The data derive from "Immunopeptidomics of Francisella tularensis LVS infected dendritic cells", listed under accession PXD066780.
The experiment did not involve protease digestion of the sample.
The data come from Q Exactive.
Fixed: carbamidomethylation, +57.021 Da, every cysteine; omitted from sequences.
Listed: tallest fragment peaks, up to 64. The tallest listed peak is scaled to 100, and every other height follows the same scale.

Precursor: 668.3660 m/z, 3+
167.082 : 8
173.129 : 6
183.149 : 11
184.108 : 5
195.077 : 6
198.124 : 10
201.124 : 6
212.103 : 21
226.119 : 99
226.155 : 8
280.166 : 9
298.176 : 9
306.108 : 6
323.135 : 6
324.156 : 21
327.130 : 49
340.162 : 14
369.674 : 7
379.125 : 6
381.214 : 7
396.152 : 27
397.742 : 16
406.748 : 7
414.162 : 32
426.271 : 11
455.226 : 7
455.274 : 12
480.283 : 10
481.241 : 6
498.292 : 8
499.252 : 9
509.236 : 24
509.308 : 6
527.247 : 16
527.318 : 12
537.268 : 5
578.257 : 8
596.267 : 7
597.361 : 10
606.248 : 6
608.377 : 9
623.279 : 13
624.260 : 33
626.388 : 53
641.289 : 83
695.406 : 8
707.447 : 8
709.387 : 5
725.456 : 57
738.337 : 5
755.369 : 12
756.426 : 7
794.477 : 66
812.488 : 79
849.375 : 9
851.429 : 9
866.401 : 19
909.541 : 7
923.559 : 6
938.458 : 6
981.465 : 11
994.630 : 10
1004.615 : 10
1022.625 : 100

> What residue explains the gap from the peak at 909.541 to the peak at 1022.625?
A difference of 113.084 is observed; it matches leucine or isoleucine (L/I), residue mass 113.084.

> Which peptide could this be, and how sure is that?
KPTVTVVSPLPNDSINPQP (near certain, 99%)

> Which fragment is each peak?
  173.129 internal-TV-CO
  184.108 internal-PN-CO
  201.124 internal-TV
  212.103 internal-PN
  226.119 y2-H2O
  226.155 b2
  280.166 internal-PTV-H2O
  298.176 internal-PTV
  324.156 y3-NH3
  327.130 internal-PND
  340.162 internal-NPQ
  397.742 b8-H2O++
  406.748 b8++
  414.162 internal-PNDS
  426.271 b4
  455.226 y4
  455.274 b9++
  498.292 internal-PTVTV
  509.308 b5-H2O
  527.247 internal-PNDSI
  527.318 b5
  537.268 internal-PLPND
  597.361 internal-PTVTVV
  608.377 b6-H2O
  626.388 b6
  641.289 internal-PNDSIN
  707.447 b7-H2O
  709.387 b14-H2O++
  725.456 b7
  794.477 b8-H2O
  812.488 b8
  866.401 y8-H2O
  909.541 b9
  981.465 y9
  994.630 a10
  1004.615 b10-H2O
  1022.625 b10

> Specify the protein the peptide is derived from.
Protein EVI2B (Evi2b, Q8VD58, Mus musculus), residues 354 to 372.